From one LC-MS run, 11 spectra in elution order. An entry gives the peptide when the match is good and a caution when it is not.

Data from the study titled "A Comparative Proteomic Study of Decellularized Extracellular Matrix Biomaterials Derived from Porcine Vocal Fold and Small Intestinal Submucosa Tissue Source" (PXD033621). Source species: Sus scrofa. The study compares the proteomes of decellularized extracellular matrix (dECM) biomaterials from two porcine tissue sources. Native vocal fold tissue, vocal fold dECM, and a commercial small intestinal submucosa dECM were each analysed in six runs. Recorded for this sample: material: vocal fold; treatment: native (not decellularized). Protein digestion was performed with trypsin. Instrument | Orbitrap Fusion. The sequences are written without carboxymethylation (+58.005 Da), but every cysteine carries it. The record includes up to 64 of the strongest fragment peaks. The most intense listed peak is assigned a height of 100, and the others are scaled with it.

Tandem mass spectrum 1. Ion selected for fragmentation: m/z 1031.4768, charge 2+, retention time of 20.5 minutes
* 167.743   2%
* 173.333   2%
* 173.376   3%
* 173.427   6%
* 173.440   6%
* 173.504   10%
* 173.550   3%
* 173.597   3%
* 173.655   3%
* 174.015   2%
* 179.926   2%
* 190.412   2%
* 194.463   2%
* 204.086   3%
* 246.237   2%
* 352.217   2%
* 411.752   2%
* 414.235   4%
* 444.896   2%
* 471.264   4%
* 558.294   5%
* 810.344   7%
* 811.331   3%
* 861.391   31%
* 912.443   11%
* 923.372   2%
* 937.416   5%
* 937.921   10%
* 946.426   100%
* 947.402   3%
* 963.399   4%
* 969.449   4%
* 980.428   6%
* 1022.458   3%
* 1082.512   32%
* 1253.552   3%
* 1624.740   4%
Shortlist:
1) GLP[Oxidation]GPP[Oxidation]GSNGNP[Oxidation]GPP[Oxidation]GSSGPP[Oxidation]GK (prob. 35%)
Matched peaks:
414.24 → y4+
471.26 → y5+
558.29 → y6+
861.39 → y19++
912.44 → y10+
937.42 → y21-H2O++
937.92 → y21-NH3++
946.43 → y21++
963.40 → b11-NH3+
969.45 → y11+
980.43 → b11+
1022.46 → prec-H2O++
1082.51 → y12+
1253.55 → y14+
1624.74 → y18+

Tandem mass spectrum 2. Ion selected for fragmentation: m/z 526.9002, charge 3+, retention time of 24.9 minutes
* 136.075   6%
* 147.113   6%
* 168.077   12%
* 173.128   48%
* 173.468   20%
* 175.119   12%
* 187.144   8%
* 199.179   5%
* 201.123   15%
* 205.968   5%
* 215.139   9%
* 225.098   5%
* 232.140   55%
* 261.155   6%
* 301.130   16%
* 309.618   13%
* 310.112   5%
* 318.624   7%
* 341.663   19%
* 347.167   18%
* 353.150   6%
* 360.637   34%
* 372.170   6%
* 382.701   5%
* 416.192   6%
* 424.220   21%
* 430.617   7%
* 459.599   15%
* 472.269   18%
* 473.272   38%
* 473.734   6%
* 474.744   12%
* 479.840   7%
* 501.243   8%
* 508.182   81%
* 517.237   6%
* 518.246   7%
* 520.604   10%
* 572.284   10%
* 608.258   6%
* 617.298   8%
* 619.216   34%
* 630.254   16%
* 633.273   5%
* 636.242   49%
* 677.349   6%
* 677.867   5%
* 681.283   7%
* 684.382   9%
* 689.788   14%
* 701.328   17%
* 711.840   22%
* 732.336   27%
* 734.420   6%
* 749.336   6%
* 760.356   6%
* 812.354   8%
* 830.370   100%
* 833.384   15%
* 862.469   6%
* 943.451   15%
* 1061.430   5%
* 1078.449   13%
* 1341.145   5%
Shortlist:
1) TVYHAEEIQCN[Deamidated]GR (prob. 99%)
Calculated mass: 1577.6780 Da
Precursor mass error: +0.5 ppm
Explained intensity: 55%
Backbone bonds with an ion: 11 of 12
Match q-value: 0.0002
Matched peaks:
136.08 → imm. Y
173.13 → a2+
175.12 → y1+
201.12 → b2+
232.14 → y2+
301.13 → YH internal
310.11 → y5-NH3++
318.62 → y5++
347.17 → y3+
372.17 → YHA internal
501.24 → b4+
508.18 → y4+
572.28 → b5+
608.26 → y10++
619.22 → y5-NH3+
636.24 → y5+
681.28 → y11-NH3++
689.79 → y11++
701.33 → b6+
812.35 → b7-H2O+
830.37 → b7+
943.45 → b8+
1061.43 → y9-NH3+
1078.45 → y9+

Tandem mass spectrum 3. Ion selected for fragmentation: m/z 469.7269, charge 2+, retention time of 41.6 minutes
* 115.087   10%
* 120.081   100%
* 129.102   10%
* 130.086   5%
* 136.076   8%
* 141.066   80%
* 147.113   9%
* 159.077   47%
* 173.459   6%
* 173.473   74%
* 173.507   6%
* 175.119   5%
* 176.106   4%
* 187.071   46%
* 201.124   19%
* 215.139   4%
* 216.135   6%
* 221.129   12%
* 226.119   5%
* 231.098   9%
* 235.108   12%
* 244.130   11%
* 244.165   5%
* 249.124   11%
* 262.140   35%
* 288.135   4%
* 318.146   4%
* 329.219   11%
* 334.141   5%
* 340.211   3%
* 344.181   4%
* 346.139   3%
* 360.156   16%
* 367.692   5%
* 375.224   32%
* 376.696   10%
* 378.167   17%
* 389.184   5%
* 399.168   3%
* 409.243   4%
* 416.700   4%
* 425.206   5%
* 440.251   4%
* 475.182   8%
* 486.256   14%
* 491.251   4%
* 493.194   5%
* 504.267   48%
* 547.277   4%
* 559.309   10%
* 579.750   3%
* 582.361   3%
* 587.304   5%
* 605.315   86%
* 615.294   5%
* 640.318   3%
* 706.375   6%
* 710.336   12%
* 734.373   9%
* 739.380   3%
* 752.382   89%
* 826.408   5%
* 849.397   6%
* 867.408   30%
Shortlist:
1) ADFTEIS[Formyl]K (prob. 90%)
Calculated mass: 937.4393 Da
Precursor mass error: -0.0 ppm
Explained intensity: 66%
Backbone bonds with an ion: 7 of 7
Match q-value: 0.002
Matched peaks:
120.08 → imm. F
129.10 → y1-H2O+
130.09 → y1-NH3+
147.11 → y1+
159.08 → a2+
187.07 → b2+
221.13 → FT-CO internal
231.10 → TE internal
244.13 → y2-H2O+
249.12 → FT internal
262.14 → y2+
334.14 → b3+
344.18 → TEI internal
360.16 → FTE-H2O internal
367.69 → y6-H2O++
375.22 → y3+
376.70 → y6++
378.17 → FTE internal
425.21 → y7-H2O++
486.26 → y4-H2O+
491.25 → FTEI internal
493.19 → DFTE internal
504.27 → y4+
587.30 → y5-H2O+
605.32 → y5+
734.37 → y6-H2O+
752.38 → y6+
849.40 → y7-H2O+
867.41 → y7+

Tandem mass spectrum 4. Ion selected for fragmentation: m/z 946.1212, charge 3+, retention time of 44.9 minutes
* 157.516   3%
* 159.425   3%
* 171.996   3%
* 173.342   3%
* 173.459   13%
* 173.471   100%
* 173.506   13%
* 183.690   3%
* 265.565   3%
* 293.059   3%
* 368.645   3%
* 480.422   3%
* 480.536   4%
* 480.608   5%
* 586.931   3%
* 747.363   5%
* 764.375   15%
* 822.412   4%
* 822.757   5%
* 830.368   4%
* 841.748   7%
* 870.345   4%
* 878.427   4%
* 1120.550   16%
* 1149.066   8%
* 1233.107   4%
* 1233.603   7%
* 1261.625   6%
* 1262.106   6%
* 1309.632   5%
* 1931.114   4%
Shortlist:
1) GEQGPAGPP[Oxidation]GFQGLP[Oxidation]GP[Oxidation]AGTAGEVGKP[Oxidation]GER (prob. 35%)
Matched peaks:
764.38 → y16++
1120.55 → y23++
1149.07 → y24++
1233.11 → y26++
1233.60 → y26++ isotope
1261.63 → y27++
1309.63 → b14+

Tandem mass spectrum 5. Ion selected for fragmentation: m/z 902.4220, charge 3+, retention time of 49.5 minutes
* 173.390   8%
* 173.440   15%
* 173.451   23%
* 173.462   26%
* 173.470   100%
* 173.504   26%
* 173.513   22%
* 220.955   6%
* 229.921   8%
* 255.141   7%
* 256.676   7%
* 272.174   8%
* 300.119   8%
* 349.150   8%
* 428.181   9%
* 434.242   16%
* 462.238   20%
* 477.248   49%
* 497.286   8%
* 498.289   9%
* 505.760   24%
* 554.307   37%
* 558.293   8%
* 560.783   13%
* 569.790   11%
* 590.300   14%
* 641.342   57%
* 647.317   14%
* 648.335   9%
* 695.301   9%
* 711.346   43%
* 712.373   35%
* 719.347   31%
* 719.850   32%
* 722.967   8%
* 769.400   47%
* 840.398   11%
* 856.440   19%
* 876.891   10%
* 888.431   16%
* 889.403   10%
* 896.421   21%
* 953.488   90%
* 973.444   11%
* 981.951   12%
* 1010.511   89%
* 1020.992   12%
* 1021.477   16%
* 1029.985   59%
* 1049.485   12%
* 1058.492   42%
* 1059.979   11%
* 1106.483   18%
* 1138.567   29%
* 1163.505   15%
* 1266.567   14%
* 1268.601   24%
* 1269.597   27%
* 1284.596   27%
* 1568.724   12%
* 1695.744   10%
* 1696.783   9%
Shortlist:
1) GFSGLQGPP[Oxidation]GPP[Oxidation]GSP[Oxidation]GEQGPSGASGPAGPR (prob. 40%)
2) GFSGLQGPP[Oxidation]GP[Oxidation]P[Oxidation]GSPGEQGPSGASGPAGPR (prob. 15%)
3) GFSGLQGP[Oxidation]P[Oxidation]GPP[Oxidation]GSPGEQGPSGASGPAGPR (prob. 10%)
Matched peaks under the best match:
272.17 → y2+
300.12 → P[Oxidation]GE internal
349.15 → b4+
428.18 → P[Oxidation]GEQ internal
434.24 → a5+
462.24 → b5+
477.25 → y11++
497.29 → y5+
505.76 → y12++
554.31 → y6+
560.78 → y13-H2O++
569.79 → y13++
590.30 → b6+
641.34 → y7+
647.32 → b7+
712.37 → y8+
719.35 → y16++
719.85 → y16++ isotope
769.40 → y9+
840.40 → b9-NH3+
856.44 → y10+
896.42 → y20++
953.49 → y11+
1010.51 → y12+
1020.99 → y23-H2O++
1021.48 → y23-NH3++
1029.99 → y23++
1049.49 → y24-H2O++
1058.49 → y24++
1138.57 → y13+
1268.60 → b14+
1269.60 → b14+ isotope

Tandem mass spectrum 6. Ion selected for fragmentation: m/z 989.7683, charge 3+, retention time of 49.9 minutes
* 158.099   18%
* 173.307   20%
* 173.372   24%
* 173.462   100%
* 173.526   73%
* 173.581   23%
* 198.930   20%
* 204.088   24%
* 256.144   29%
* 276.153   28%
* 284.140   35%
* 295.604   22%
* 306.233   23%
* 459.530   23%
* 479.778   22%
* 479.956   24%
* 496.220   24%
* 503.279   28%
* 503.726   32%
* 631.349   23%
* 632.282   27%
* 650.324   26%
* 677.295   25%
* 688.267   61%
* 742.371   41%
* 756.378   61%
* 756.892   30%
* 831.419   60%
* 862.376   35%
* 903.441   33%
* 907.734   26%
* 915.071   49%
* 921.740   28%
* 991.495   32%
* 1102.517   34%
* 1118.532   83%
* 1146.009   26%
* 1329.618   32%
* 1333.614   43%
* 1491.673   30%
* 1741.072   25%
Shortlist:
1) ETPWYGQGQDQ[Deamidated]GQGTSQESAAEQGAVEK (prob. 30%)
2) ETPWYGQGQ[Deamidated]DQGQGTSQESAAEQGAVEK (prob. 25%)
3) ETPWYGQGQDQGQ[Deamidated]GTSQESAAEQGAVEK (prob. 20%)
4) ETPWYGQ[Deamidated]GQDQGQGTSQESAAEQGAVEK (prob. 10%)
Matched peaks under the best match:
276.15 → y2+
496.22 → b4-H2O+
503.28 → y5+
631.35 → y6+
632.28 → PWYGQ internal
677.30 → b5+
742.37 → y7-H2O+
831.42 → y8+
862.38 → b7+
1118.53 → y11+
1146.01 → y23++
1333.61 → y13+
1491.67 → y15+

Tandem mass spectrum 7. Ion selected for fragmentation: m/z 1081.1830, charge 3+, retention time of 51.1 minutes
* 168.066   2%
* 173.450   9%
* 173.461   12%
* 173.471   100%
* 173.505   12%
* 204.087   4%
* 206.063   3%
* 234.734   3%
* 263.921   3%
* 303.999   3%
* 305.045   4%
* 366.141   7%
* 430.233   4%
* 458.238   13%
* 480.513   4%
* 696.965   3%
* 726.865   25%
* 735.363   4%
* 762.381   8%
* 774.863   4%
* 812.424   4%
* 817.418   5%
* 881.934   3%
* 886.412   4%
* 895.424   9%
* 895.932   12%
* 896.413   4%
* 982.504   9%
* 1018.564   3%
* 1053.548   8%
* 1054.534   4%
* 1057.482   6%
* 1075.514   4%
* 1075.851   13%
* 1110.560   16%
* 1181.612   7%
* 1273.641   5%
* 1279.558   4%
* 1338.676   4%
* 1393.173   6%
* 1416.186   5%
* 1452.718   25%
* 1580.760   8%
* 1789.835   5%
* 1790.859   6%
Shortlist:
1) GPSGPP[Oxidation]GP[Oxidation]DGNKGEP[Oxidation]GVLGAP[Oxidation]GTAGPSGPSGLPGER (prob. 20%)
2) GPSGP[Oxidation]P[Oxidation]GPDGNKGEP[Oxidation]GVLGAP[Oxidation]GTAGPSGPSGLPGER (prob. 10%)
3) GP[Oxidation]SGPP[Oxidation]GPDGNKGEP[Oxidation]GVLGAP[Oxidation]GTAGPSGPSGLPGER (prob. 10%)
Matched peaks under the best match:
458.24 → y4+
726.87 → y16++
762.38 → y17++
774.86 → b17++
812.42 → y8+
886.41 → b20-H2O++
895.42 → b20++
895.93 → b20++ isotope
1053.55 → y11+
1057.48 → b24-H2O++
1075.51 → prec-NH3+++
1075.85 → prec-NH3+++ isotope
1110.56 → y12+
1181.61 → y13+
1273.64 → y28-NH3++
1279.56 → b14+
1338.68 → y29++
1452.72 → y16+
1580.76 → y18+
1789.84 → b20+

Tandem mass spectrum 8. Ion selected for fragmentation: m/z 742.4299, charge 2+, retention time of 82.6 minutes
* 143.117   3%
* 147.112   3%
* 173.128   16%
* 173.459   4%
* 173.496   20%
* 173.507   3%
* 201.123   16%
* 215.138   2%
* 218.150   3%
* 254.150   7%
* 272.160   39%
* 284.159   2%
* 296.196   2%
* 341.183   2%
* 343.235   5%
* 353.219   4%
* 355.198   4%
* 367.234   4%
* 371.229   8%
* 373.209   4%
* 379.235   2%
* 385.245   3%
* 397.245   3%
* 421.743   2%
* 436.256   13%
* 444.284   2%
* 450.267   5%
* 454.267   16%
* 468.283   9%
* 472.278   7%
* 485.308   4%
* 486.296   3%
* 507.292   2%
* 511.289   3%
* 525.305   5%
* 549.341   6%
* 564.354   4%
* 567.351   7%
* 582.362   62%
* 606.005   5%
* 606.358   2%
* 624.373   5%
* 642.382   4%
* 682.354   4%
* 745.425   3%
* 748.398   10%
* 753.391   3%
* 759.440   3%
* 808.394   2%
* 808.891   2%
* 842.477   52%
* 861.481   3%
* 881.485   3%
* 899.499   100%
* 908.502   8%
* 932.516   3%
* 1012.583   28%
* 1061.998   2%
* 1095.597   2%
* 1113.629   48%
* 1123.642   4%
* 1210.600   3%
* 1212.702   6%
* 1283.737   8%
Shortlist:
1) SIAVTLGPYPPGLAK (prob. 99%)
Calculated mass: 1482.8446 Da
Precursor mass error: +0.4 ppm
Explained intensity: 77%
Backbone bonds with an ion: 11 of 14
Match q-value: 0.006
Peptide ends: one end was not made by the enzyme
Matched peaks:
147.11 → y1+
173.13 → a2+
201.12 → b2+
215.14 → TL internal
218.15 → y2+
254.15 → b3-H2O+
272.16 → b3+
343.24 → a4+
353.22 → b4-H2O+
371.23 → b4+
385.25 → IAVT internal
421.74 → y8++
436.26 → PPGLA internal
444.28 → a5+
454.27 → b5-H2O+
468.28 → y5-NH3+
472.28 → b5+
485.31 → y5+
567.35 → b6-H2O+
582.36 → y6+
624.37 → b7-H2O+
642.38 → b7+
745.43 → y7+
842.48 → y8+
899.50 → y9+
1012.58 → y10+
1113.63 → y11+
1212.70 → y12+
1283.74 → y13+

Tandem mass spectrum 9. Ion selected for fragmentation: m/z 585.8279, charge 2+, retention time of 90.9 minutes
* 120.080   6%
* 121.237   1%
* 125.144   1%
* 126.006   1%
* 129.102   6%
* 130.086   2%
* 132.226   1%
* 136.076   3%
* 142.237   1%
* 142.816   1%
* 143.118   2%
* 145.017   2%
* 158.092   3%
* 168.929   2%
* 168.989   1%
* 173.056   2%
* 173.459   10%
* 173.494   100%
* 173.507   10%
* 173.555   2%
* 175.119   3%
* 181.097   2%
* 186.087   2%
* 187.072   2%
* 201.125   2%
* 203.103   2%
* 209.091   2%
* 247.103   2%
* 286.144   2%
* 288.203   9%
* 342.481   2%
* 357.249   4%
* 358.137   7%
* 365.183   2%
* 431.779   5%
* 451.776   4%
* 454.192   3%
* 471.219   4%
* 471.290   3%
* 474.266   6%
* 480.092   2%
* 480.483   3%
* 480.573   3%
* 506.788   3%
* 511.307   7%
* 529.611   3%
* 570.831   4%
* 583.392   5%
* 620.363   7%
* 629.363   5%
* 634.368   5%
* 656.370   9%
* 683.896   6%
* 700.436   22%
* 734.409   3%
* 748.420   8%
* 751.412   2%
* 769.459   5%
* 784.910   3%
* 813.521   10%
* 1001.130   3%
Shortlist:
1) N[Deamidated]GGQILIADLR (prob. 98%)
Calculated mass: 1169.6404 Da
Precursor mass error: +0.7 ppm
Explained intensity: 20%
Backbone bonds with an ion: 7 of 10
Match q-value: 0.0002
Matched peaks:
158.09 → y1-NH3+
173.06 → b2+
175.12 → y1+
288.20 → y2+
358.14 → b4+
454.19 → b5-NH3+
471.22 → b5+
471.29 → y8++
474.27 → y4+
700.44 → y6+
813.52 → y7+

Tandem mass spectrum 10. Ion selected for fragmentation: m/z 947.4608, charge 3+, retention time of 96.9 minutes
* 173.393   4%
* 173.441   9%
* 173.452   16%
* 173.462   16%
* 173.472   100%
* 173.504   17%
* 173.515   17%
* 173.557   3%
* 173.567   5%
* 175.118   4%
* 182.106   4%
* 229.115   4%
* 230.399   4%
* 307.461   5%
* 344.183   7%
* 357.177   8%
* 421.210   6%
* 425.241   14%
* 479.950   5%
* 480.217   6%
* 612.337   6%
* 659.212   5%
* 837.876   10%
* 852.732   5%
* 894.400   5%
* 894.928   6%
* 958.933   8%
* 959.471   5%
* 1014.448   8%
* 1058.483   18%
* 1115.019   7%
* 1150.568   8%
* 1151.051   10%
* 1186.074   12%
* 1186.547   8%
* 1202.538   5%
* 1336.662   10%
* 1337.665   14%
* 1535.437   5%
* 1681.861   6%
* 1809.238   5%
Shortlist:
1) VEQIAAIAQELN[Deamidated]ELDYHDAVNVNDR (prob. 70%)
2) VEQIAAIAQELNELDYHDAVN[Deamidated]VNDR (prob. 10%)
Matched peaks under the best match:
175.12 → y1+
229.12 → b2+
357.18 → b3+
612.34 → b6+
837.88 → y14++
894.40 → y15++
958.93 → y16++
1014.45 → y17-NH3++
1058.48 → y18++
1115.02 → y19++
1186.07 → y21++
1202.54 → y10+

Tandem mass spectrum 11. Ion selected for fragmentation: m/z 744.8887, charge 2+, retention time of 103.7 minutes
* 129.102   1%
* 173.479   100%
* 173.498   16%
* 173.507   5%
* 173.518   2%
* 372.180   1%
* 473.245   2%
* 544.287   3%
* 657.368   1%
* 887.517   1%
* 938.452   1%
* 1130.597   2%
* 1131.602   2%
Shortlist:
1) NPFGN[Deamidated]AGLLLGEASK (prob. 55%)
Matched peaks:
129.10 → y1-H2O+
887.52 → y9+
1130.60 → y12+
1131.60 → y12+ isotope